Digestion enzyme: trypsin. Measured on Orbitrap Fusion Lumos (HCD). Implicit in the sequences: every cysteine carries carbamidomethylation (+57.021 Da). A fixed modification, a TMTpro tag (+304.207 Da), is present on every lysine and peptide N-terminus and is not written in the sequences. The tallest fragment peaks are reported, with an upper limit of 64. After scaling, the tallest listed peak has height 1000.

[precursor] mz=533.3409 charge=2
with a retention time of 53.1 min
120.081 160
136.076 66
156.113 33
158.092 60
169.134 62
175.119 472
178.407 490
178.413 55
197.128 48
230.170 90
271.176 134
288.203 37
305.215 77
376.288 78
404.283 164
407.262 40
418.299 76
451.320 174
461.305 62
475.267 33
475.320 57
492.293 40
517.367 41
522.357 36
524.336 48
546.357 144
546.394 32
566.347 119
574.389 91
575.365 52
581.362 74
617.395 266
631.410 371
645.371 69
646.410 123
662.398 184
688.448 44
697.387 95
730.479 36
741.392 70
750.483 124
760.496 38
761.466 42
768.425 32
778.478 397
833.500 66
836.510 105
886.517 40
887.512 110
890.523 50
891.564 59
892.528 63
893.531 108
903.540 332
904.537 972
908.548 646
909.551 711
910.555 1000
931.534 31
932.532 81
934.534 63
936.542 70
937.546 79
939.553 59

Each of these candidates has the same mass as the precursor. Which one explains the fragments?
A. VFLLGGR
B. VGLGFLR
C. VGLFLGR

Option B: VGLGFLR. Totals of matched b and y ions: 4 for A, 10 for B and 7 for C.

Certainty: firm, 99%
Interpreted peaks:
120.081 F immonium
158.092 y1-NH3
175.119 y1
271.176 y2-NH3
288.203 y2
305.215 cleaved tag
376.288 a1
404.283 b1
461.305 b2
475.267 y4-NH3
492.293 y4
524.336 prec-H2O++
546.394 a3
574.389 b3
631.410 b4
645.371 y6-NH3
662.398 y6
750.483 a5
778.478 b5
891.564 b6